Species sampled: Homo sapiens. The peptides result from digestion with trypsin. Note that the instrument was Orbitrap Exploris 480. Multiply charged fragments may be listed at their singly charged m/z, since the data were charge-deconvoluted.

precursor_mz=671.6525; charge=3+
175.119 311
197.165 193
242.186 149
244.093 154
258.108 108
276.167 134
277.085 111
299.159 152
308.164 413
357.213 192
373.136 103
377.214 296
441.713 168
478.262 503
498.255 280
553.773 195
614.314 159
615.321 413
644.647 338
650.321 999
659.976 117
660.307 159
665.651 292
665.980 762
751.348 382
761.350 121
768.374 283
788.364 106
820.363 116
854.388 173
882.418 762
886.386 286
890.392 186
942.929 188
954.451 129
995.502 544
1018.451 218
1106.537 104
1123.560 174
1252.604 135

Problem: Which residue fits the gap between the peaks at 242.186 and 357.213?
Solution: Spacing 115.027 -> aspartate (D), residue mass 115.027.

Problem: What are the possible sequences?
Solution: KLDQEM[+15.9949]EQLNH[+15.9949]HTTTR, probable, 90%

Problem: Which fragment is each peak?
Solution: y1 at 175.119, b2 at 242.186, int(DQ) at 244.093, int(QE) at 258.108, y2 at 276.167, int(EM[+15.9949]) at 277.085, y5-H2O²⁺ at 299.159, y5²⁺ at 308.164, b3 at 357.213, int(DQE) at 373.136, y3 at 377.214, y7²⁺ at 441.713, y4 at 478.262, y8²⁺ at 498.255, y9-NH3²⁺ at 553.773, b5 at 614.314, y5 at 615.321, precursor-CH4SO³⁺ at 650.321, precursor-H2O³⁺ at 665.651, precursor-NH3³⁺ at 665.980, y6-NH3 at 751.348, b6 at 761.350, y6 at 768.374, y13-NH3²⁺ at 820.363, y14-CH4SO²⁺ at 854.388, y7 at 882.418, y14²⁺ at 886.386, b7 at 890.392, y15²⁺ at 942.929, b8-CH4SO at 954.451, y8 at 995.502, b8 at 1018.451, y9-NH3 at 1106.537, y9 at 1123.560, y10 at 1252.604

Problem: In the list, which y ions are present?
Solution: y1, y2, y3, y4, y5, y6, y7, y8, y9, y10, y14 and y15.

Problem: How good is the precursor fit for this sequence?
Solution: That is an error of -1.2 ppm, since the calculated m/z is 671.6533.